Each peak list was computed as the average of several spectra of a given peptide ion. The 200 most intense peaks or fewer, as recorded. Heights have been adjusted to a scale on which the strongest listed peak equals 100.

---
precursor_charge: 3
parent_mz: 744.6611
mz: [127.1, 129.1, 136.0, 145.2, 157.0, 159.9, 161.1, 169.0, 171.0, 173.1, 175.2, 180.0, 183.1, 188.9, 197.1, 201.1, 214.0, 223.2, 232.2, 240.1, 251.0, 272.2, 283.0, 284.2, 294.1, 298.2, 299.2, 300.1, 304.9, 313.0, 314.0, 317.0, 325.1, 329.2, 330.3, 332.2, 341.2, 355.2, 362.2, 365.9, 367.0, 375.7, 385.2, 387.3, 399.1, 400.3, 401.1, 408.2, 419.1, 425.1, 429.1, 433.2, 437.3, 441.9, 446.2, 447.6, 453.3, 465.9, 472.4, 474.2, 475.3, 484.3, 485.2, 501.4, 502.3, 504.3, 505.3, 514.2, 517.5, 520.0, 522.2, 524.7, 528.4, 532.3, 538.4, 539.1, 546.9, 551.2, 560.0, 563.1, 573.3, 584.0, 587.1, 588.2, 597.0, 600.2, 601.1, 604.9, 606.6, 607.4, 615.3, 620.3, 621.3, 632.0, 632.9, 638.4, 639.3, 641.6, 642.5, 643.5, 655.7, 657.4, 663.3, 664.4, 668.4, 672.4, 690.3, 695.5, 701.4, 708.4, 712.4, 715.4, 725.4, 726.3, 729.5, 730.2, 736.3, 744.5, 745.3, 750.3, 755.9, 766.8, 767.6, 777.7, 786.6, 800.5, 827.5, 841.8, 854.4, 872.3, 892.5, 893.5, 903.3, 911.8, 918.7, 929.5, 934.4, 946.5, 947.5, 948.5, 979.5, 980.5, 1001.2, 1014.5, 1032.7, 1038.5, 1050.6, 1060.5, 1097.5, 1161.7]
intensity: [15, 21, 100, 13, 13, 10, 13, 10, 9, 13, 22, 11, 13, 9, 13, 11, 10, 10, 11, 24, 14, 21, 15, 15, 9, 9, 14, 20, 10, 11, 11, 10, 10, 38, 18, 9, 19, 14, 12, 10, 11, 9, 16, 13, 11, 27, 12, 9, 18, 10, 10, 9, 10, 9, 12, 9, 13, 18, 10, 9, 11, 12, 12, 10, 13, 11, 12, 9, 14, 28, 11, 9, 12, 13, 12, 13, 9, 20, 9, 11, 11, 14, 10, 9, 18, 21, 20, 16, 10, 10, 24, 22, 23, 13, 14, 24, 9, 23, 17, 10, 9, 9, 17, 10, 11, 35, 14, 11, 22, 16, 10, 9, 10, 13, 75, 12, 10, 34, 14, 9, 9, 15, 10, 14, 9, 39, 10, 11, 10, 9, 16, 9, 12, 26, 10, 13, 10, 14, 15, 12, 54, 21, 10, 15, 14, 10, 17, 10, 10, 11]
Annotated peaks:
175.2: y1
232.2: y2
329.2: y3
400.3: y4
615.3: y6
672.4: y7
729.5: y8
892.5: y9
979.5: y10
1050.6: y11
607.4: y12++
708.4: y14++
800.5: y16++
419.1: b4
161.1: a2
136.0: Imm-Y
893.5: y9 isotope
980.5: y10 isotope
Sequence: TSDDTIPSDSYASYGGSQAPGR (high)
Calculated mass: 2230.9614 Da | Matched intensity: 24% | Bonds covered: 14 of 21 | Order not shown by the fragments: T1-D4, T5-I6, P7-S8, D9-S10, S17-Q18

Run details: Material from Zea mays was analysed. Peptides were fragmented with HCD. Fragment masses are of low resolution, good to about 0.5 m/z.